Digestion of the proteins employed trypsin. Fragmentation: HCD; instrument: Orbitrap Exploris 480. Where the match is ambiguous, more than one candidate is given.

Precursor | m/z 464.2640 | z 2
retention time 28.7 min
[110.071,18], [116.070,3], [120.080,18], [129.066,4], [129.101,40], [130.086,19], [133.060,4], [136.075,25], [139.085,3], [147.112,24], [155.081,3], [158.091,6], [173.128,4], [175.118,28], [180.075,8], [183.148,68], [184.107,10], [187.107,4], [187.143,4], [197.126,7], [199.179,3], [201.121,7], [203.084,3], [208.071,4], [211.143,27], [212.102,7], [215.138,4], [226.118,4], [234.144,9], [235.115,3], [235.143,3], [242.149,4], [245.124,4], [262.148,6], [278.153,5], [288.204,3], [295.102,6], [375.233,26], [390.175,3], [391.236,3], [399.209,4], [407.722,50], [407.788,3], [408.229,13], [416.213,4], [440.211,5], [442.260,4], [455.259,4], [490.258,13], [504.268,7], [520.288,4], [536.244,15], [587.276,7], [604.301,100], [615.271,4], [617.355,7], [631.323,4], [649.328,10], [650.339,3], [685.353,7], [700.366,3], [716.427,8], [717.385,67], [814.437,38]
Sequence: LPINDLSR
ID confidence: secure
Mods: none
Share of listed intensity explained: 56%
Bond coverage: 7 of 7
Observed mass: 926.513 Da
Order not shown by the fragments: none
Matched peaks: y5 at 604.301, a2 at 183.148, y6 at 717.385, y7²⁺ at 407.722, y7 at 814.437, y1 at 175.118, b2 at 211.143, y3 at 375.233, y4 at 490.258, y5-NH3 at 587.276, int LS at 201.121, y1-NH3 at 158.091, y2 at 262.148, int PIND at 440.211, y2-NH3 at 245.124, y7-NH3²⁺ at 399.209, p-H2O²⁺ at 455.259, int LS-CO at 173.128